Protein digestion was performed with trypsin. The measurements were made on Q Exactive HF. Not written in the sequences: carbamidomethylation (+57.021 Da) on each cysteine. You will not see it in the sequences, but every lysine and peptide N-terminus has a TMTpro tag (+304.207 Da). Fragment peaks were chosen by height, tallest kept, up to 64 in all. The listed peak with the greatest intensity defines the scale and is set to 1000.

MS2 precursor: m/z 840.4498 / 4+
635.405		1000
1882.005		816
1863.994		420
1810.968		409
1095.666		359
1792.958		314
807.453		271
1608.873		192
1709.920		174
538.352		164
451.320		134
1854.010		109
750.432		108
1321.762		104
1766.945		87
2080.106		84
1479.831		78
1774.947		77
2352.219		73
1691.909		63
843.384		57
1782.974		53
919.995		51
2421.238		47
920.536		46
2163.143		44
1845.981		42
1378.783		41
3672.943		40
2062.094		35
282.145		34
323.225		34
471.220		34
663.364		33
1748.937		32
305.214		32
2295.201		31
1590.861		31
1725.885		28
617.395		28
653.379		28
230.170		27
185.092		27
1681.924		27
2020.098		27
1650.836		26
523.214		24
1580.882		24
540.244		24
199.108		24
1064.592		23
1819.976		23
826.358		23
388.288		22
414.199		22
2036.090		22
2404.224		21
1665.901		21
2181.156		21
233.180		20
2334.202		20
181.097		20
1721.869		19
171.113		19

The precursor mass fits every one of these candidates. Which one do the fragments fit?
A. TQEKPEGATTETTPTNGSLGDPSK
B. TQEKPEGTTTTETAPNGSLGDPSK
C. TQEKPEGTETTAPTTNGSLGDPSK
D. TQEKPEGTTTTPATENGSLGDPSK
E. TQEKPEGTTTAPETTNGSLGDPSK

Answer: C
Count of matched b and y ions: 16 for A, 18 for B, 20 for C, 18 for D and 18 for E.

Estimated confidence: confident
Fragment annotation:
451.32 y1
538.35 y2
635.41 y3
750.43 y4
807.45 y5
920.54 y6
1064.59 y8
663.36 b3
1095.67 b4
1321.76 b6
1378.78 b7
1479.83 b8
1608.87 b9
1709.92 b10
1810.97 b11
1882.01 b12
2080.11 b14
2181.16 b15
2295.20 b16
2352.22 b17
617.40 y3-H2O
1590.86 b9-H2O
1691.91 b10-H2O
1792.96 b11-H2O
1863.99 b12-H2O
2062.09 b14-H2O
2163.14 b15-H2O
2334.20 b17-H2O
2421.24 b18-H2O
1580.88 a9
1681.92 a10
1782.97 a11
1854.01 a12
171.11 internal LG
181.10 internal PT-H2O
185.09 internal PS
199.11 internal PT
414.20 internal PTTN
471.22 internal PTTNG
305.21 whole tag